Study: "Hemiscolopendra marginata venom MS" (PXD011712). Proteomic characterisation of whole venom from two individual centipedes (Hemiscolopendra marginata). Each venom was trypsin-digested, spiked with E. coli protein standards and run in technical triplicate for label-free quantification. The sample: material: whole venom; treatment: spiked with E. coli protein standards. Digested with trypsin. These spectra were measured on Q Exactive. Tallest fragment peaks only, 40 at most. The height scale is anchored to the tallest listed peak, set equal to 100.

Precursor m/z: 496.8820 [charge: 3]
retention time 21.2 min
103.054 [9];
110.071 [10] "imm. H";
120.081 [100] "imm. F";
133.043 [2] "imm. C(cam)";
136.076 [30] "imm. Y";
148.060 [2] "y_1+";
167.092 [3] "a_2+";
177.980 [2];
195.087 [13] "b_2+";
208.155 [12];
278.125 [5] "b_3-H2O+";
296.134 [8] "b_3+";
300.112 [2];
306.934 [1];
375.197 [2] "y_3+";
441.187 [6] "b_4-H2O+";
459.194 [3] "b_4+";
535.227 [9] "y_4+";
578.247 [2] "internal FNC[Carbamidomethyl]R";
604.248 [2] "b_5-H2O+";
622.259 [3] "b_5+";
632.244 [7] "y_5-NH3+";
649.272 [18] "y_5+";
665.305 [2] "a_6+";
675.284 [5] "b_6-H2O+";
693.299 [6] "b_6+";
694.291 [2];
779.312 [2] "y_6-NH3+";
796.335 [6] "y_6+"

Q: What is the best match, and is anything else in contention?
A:
- GHTYYAFNC[Carbamidomethyl]RAE (very high)

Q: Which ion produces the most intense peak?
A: The peak at m/z 120.081 belongs to imm. F, i.e. the immonium ion of phenylalanine.

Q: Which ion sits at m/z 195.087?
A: The signal at m/z 195.087 corresponds to b_2+, namely the first 2 residues (GH), charge 1+.